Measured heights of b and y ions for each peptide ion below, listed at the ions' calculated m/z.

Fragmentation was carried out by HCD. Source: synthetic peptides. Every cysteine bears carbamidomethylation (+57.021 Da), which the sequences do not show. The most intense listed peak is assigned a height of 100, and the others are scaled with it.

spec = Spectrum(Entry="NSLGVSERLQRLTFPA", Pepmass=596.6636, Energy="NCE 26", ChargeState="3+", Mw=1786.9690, mz_values=[187.108, 202.082, 315.166, 334.176, 372.188, 615.851, 659.367, 708.902, 727.907, 737.412, 793.954, 801.442, 837.470], intensity_values=[38, 29, 19, 2, 4, 2, 20, 11, 5, 100, 42, 14, 6], ion=["y2", "b2", "b3", "y3", "b4", "y10^2", "y11^2", "y12^2", "b13^2", "y13^2", "y14^2", "b14^2", "y15^2"])

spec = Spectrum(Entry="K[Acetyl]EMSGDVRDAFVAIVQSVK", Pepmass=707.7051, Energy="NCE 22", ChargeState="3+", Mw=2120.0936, mz_values=[147.113, 300.155, 333.213, 431.196, 461.272, 560.340, 566.259, 639.793, 673.424, 689.327, 690.276, 716.420, 724.846, 744.461, 781.388, 802.444, 830.922, 843.530, 845.960, 894.951, 911.480, 976.001, 990.598], intensity_values=[4, 27, 5, 11, 5, 11, 16, 30, 11, 34, 21, 67, 24, 26, 12, 14, 3, 15, 39, 10, 100, 16, 5], ion=["y1", "b2", "y3", "b3", "y4", "y5", "b10^2", "b11^2", "y6", "b12^2", "b6", "y13^2", "b13^2", "y7", "b14^2", "y15^2", "b15^2", "y8", "y16^2", "b16^2", "y17^2", "y18^2", "y9"])

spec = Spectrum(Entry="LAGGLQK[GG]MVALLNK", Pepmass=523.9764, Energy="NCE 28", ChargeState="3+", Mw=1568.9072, mz_values=[147.113, 185.128, 242.150, 261.156, 299.171, 329.218, 374.240, 391.730, 412.255, 457.250, 487.324, 506.784, 515.807, 540.314, 542.303, 558.361, 579.837, 598.845, 636.379, 657.429, 664.890, 693.400, 728.919, 782.452, 788.470, 913.492, 1012.561, 1030.608, 1083.598, 1158.666, 1196.682], intensity_values=[6, 43, 5, 24, 9, 2, 24, 4, 8, 3, 24, 3, 11, 8, 4, 79, 11, 1, 21, 51, 12, 100, 81, 10, 33, 12, 9, 16, 6, 4, 3], ion=["y1", "b2", "b3", "y2", "b4", "y6^2", "y3", "b7^2", "b5", "b8^2", "y4", "b9^2", "y8^2", "b6", "b10^2", "y5", "y9^2", "b11^2", "y10^2", "y6", "y11^2", "y12^2", "y13^2", "b7", "y7", "b8", "b9", "y8", "b10", "y9", "b11"])

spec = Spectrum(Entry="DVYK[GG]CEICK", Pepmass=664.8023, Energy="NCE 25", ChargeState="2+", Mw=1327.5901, mz_values=[147.113, 215.103, 307.143, 378.166, 420.228, 476.223, 549.270, 557.755, 607.289, 620.304, 709.301, 780.334, 909.377, 951.439, 1022.461, 1114.502, 1182.492], intensity_values=[9, 13, 19, 4, 6, 8, 6, 100, 7, 8, 40, 2, 3, 31, 6, 31, 5], ion=["y1", "b2", "y2", "b3", "y3", "y6^2", "y4", "y7^2", "y8^2", "b4", "y5", "b5", "b6", "y6", "b7", "y7", "b8"])

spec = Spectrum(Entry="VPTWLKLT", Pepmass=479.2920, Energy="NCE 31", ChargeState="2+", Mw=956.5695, mz_values=[120.066, 197.128, 233.150, 298.176, 361.245, 381.231, 419.763, 429.758, 474.329, 484.255, 597.340, 660.408, 725.434, 761.456, 838.519, 858.508], intensity_values=[17, 15, 9, 4, 21, 2, 2, 100, 20, 3, 6, 29, 7, 29, 3, 14], ion=["y1", "b2", "y2", "b3", "y3", "y6^2", "b7^2", "y7^2", "y4", "b4", "b5", "y5", "b6", "y6", "b7", "y7"])

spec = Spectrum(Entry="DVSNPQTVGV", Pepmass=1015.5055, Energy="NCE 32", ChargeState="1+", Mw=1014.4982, mz_values=[215.103, 416.178, 513.230, 600.335, 641.289, 742.337, 841.405], intensity_values=[32, 23, 12, 100, 11, 26, 11], ion=["b2", "b4", "b5", "y6", "b6", "b7", "b8"])

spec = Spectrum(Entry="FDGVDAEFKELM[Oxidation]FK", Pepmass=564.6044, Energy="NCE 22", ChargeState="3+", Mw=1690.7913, mz_values=[263.103, 320.124, 419.193, 479.757, 579.797, 637.310, 683.343, 686.844, 715.355, 772.869], intensity_values=[39, 5, 2, 5, 8, 26, 6, 5, 100, 43], ion=["b2", "b3", "b4", "y7^2", "y9^2", "y10^2", "y5", "y11^2", "y12^2", "y13^2"])

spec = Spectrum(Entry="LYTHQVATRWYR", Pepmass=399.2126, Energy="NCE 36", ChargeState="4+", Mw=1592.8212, mz_values=[175.119, 338.182, 340.685, 391.209, 406.216, 426.727, 439.899, 476.262, 515.261, 524.262, 540.291, 608.820, 659.344, 852.448, 951.516], intensity_values=[32, 10, 1, 2, 33, 16, 4, 41, 1, 21, 100, 33, 14, 4, 2], ion=["y1", "y2", "y4^2", "y5^2", "y9^3", "y6^2", "y10^3", "y7^2", "b4", "y3", "y8^2", "y9^2", "y10^2", "y6", "y7"])

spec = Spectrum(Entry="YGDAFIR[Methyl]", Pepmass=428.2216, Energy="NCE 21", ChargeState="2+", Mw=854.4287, mz_values=[189.135, 221.092, 302.219, 336.119, 407.156, 449.287, 520.324, 554.225, 635.351, 692.373], intensity_values=[7, 34, 13, 26, 7, 32, 29, 2, 66, 100], ion=["y1", "b2", "y2", "b3", "b4", "y3", "y4", "b5", "y5", "y6"])

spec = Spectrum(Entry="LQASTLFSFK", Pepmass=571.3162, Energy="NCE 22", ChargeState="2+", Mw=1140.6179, mz_values=[147.113, 242.150, 294.181, 313.187, 381.213, 400.219, 514.774, 528.282, 641.366, 742.413, 829.445, 900.483, 1028.541], intensity_values=[1, 65, 1, 12, 4, 2, 14, 4, 3, 5, 20, 100, 3], ion=["y1", "b2", "y2", "b3", "y3", "b4", "y9^2", "y4", "y5", "y6", "y7", "y8", "y9"])

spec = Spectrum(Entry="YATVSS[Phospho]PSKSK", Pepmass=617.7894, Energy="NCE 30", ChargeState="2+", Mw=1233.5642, mz_values=[147.113, 234.145, 235.108, 336.155, 362.240, 435.224, 450.215, 500.739, 536.258, 546.325, 713.323, 800.355, 899.423, 1000.471, 1071.508], intensity_values=[10, 25, 81, 62, 6, 9, 10, 79, 41, 48, 16, 100, 39, 90, 10], ion=["y1", "y2", "b2", "b3", "y3", "b4", "y8^2", "y9^2", "y10^2", "y5", "y6", "y7", "y8", "y9", "y10"])

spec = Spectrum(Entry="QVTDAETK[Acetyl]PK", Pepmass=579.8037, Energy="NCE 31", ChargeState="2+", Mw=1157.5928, mz_values=[147.113, 228.134, 244.166, 329.182, 414.271, 466.240, 515.319, 644.361, 715.398, 830.425, 931.473, 1030.542], intensity_values=[6, 20, 59, 4, 19, 3, 39, 35, 54, 42, 100, 6], ion=["y1", "b2", "y2", "b3", "y3", "y8^2", "y4", "y5", "y6", "y7", "y8", "y9"])

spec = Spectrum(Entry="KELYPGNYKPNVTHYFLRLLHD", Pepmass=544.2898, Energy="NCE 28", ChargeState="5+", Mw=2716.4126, mz_values=[134.045, 258.145, 271.104, 316.176, 344.687, 371.229, 384.188, 405.221, 438.903, 457.266, 497.272, 502.265, 534.292, 538.798, 542.291, 547.287, 547.951, 584.990, 595.814, 607.327, 639.344, 651.328, 652.835, 657.851, 677.358, 688.366, 696.366, 702.370, 707.385, 728.716, 752.893, 764.407, 766.457, 783.071, 802.409, 812.933, 816.446, 876.981, 913.525, 958.513, 965.473, 1044.045, 1076.589], intensity_values=[13, 15, 27, 3, 3, 31, 2, 11, 8, 4, 4, 2, 88, 28, 65, 100, 1, 17, 1, 46, 15, 1, 9, 19, 20, 12, 43, 4, 6, 74, 2, 7, 6, 7, 4, 48, 3, 7, 11, 7, 3, 1, 11], ion=["y1", "b2", "y2", "b5^2", "b6^2", "b3", "y3", "y9^3", "y10^3", "y7^2", "y4", "b13^3", "b4", "y8^2", "y13^3", "b9^2", "b14^3", "y14^3", "b10^2", "y9^2", "y15^3", "b16^3", "b11^2", "y10^2", "y16^3", "b6", "y17^3", "b12^2", "y11^2", "y18^3", "b13^2", "y12^2", "y6", "y19^3", "b7", "y13^2", "b20^3", "y14^2", "y7", "y15^2", "b8", "y17^2", "y8"])